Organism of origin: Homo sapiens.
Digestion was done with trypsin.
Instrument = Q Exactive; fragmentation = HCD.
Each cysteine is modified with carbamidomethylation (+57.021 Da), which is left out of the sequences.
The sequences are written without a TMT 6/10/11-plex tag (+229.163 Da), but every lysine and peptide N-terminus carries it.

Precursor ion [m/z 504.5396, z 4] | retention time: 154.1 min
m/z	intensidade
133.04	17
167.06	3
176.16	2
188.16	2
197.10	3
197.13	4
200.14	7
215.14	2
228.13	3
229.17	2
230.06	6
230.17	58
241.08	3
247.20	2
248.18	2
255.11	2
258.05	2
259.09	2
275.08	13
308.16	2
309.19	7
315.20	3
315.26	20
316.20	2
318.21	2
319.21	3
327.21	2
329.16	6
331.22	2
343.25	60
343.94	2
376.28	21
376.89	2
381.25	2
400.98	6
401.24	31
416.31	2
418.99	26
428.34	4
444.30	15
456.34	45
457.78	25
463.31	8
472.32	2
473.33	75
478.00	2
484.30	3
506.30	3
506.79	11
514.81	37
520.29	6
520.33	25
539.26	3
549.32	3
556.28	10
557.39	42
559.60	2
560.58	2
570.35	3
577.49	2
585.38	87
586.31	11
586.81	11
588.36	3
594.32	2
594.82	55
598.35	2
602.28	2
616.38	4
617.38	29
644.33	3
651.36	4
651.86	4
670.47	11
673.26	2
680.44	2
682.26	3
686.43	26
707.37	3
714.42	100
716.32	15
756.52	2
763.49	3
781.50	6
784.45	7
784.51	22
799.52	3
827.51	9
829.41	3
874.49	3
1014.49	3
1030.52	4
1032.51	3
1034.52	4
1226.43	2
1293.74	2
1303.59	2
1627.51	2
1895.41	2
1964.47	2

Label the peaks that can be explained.
376.28 y1 | 473.33 y2 | 588.36 y3 | 401.24 y5++ | 457.78 y6++ | 514.81 y7++ | 594.82 y8++ | 651.36 y9++ | 343.25 b1 | 456.34 b2 | 585.38 b3 | 714.42 b4 | 827.51 b5 | 570.35 y3-H2O | 784.45 y5-NH3 | 506.30 y7-NH3++ | 586.31 y8-NH3++ | 707.37 y10-NH3++ | 315.26 a1 | 428.34 a2 | 557.39 a3 | 686.43 a4 | 200.14 internal NL-CO | 228.13 internal NL | 241.08 internal EE-H2O | 259.09 internal EE | 275.08 internal CN | 327.21 internal LGR | 329.16 internal GRD | 133.04 C(cam) immonium | 230.17 intact tag | 586.81 y8-NH3++ isotope | 651.86 y9++ isotope

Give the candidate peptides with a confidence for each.
LLEEICNLGRDPK - 99%